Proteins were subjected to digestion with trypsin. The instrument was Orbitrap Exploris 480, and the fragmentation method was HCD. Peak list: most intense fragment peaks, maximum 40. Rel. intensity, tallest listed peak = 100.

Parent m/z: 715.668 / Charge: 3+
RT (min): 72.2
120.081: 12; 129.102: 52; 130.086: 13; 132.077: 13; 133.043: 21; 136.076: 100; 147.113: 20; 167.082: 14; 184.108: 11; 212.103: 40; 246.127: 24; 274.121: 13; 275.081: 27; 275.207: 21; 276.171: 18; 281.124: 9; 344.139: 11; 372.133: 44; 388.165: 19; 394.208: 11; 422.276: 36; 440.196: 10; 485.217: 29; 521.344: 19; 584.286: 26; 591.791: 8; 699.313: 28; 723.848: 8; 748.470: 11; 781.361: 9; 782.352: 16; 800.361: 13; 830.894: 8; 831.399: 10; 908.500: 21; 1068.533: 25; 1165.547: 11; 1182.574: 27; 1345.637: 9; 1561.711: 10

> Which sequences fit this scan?
PNC(+57.02)IVDTYNC(+57.02)C(+57.02)NLVFKK
Posterior probability: 99%

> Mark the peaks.
147.11  y1
275.21  y2
422.28  y3
521.34  y4
748.47  y6
908.50  y7
1068.53  y8
1182.57  y9
591.79  y9(2+)
1345.64  y10
723.85  y11(2+)
1561.71  y12
781.36  y12(2+)
830.89  y13(2+)
212.10  b2
372.13  b3
485.22  b4
584.29  b5
699.31  b6
800.36  b7
129.10  y1-H2O
130.09  y1-NH3
1165.55  y9-NH3
782.35  b7-H2O
184.11  a2
344.14  a3
246.13  internal C(+57.02)I-CO
274.12  internal C(+57.02)I
275.08  internal NC(+57.02)
276.17  internal FK
388.17  internal NC(+57.02)I
120.08  immonium F
133.04  immonium C(cam)
136.08  immonium Y
831.40  y13(2+) M+1

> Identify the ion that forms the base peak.
The peak at m/z 136.076 comes from immonium Y, that is, the immonium ion of tyrosine.

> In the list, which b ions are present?
b2, b3, b4, b5, b6 and b7.

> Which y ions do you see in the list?
y1, y2, y3, y4, y6, y7, y8, y9, y10, y11, y12 and y13.